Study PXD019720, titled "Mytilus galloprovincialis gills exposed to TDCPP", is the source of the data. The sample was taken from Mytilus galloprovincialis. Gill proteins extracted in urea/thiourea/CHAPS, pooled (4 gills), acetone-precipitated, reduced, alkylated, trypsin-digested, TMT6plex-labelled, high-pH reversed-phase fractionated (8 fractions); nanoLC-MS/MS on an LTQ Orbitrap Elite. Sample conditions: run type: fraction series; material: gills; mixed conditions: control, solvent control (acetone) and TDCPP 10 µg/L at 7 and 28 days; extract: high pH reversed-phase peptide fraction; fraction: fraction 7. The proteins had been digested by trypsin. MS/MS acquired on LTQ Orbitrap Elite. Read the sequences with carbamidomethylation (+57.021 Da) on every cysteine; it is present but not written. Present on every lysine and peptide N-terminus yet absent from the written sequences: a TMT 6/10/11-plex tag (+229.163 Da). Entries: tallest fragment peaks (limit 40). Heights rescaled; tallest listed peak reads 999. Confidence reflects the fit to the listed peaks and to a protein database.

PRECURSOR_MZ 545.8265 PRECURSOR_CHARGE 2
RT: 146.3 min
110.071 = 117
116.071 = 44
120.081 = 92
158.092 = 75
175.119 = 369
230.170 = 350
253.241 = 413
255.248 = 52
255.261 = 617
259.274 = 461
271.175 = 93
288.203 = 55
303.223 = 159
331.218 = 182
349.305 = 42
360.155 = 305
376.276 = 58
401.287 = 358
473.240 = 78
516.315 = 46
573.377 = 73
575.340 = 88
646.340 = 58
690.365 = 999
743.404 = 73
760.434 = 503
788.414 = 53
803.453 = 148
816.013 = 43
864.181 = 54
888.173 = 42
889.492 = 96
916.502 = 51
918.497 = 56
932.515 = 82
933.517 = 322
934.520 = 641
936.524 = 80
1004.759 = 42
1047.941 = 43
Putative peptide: TPFDILR
Match confidence: near certain
PTMs: only the fixed ones | Error: -0.1 ppm | Matched intensity: 53% | Backbone bonds with an ion: 5 of 6 | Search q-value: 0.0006 | Measured neutral mass: 1089.638 Da
What each peak is: 690.365 -> b4 | 760.434 -> y6 | 175.119 -> y1 | 401.287 -> y3 | 230.170 -> whole tag | 360.155 -> int PFD | 331.218 -> b1 | 303.223 -> a1 | 803.453 -> b5 | 271.175 -> y2-NH3 | 120.081 -> Imm-F | 575.340 -> b3 | 473.240 -> int PFDI | 158.092 -> y1-NH3 | 743.404 -> y6-NH3 | 288.203 -> y2 | 516.315 -> y4